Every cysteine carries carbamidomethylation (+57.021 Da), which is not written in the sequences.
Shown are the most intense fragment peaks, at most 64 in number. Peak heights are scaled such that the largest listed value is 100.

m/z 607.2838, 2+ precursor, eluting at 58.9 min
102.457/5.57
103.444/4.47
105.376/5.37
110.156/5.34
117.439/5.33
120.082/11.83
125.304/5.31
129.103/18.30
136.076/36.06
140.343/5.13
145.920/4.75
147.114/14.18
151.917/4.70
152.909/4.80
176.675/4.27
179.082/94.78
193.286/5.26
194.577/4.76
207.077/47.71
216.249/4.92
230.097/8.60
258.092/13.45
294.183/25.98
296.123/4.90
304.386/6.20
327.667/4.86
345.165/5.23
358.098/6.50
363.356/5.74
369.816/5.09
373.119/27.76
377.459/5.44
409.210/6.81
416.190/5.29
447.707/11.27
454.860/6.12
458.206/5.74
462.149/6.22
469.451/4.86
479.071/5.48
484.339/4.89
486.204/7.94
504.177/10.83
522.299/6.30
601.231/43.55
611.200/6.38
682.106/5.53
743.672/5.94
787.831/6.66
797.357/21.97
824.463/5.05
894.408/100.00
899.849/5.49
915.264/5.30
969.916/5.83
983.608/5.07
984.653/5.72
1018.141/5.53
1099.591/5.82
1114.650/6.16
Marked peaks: 147.114 = y1 +K; 294.183 = y2 +F; 409.210 = y3 +D; 522.299 = y4 +L; 797.357 = y6 +CD; 894.408 = y7 +P; 447.707 = y7++; 207.077 = b1 +[+43.0058]-Y; 129.103 = y1-H2O; 179.082 = a1; 230.097 = int PC-CO; 258.092 = int PC; 373.119 = int PCD; 486.204 = int IPCD; 504.177 = int CDLD; 601.231 = int PCDLD; 120.082 = imm. F; 136.076 = imm. Y
Suggested sequence: [+43.0058]-YIPCDLDFK - 99%
PTMs: carbamylation on the N-terminus | Precursor error: +3.7 ppm | Intensity explained: 69% | Protein: UDP-glucuronosyltransferase 1A4 (UGT1A4, P22310) | Protein positions: 175-183 | Taxon: Homo sapiens

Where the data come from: Origin (species): Homo sapiens. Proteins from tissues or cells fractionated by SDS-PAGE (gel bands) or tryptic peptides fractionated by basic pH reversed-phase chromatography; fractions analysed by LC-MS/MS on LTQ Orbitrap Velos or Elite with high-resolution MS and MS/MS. Experimental condition: clinical group: histologically normal; time: adult; material: liver; extract: basic reversed-phase peptide fractionation; method: basic reversed-phase fractionation, LTQ Orbitrap Velos; fraction: 07. Proteolytic enzyme: trypsin. The data were collected using HCD fragmentation.